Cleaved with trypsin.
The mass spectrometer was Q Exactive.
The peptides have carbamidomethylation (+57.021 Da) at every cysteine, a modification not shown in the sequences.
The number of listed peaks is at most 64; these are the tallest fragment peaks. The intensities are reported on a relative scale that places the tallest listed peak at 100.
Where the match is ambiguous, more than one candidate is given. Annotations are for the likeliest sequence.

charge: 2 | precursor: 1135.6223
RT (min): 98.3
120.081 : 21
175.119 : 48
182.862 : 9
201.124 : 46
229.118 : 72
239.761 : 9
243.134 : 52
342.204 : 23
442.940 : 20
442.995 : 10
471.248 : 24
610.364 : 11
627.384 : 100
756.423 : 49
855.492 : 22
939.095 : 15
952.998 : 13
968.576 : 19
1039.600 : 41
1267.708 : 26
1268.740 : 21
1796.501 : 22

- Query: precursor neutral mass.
  2269.230 Da, from (m/z − 1.00728) × 2.

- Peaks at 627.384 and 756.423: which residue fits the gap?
  A gap of 129.039 fits glutamate (E), residue mass 129.043.

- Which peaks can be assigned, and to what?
  y1 at 175.119 | y5 at 627.384 | y6 at 756.423 | y7 at 855.492 | y8 at 968.576 | y9 at 1039.600 | y11 at 1267.708 | b2 at 229.118 | b3 at 342.204 | b4 at 471.248 | y5-NH3 at 610.364 | a2 at 201.124 | internal IE at 243.134 | Imm-F at 120.081

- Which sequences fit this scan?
  DIIEFANTVDLALVEPLLER
Estimated probability: 99%

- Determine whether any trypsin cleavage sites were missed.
  No.

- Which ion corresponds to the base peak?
  The peak at m/z 627.384 is assigned to y5, which represents the last 5 residues (PLLER), charge 1+.

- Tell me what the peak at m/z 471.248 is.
  Assignment for m/z 471.248: b4, i.e. the first 4 residues (DIIE), charge 1+.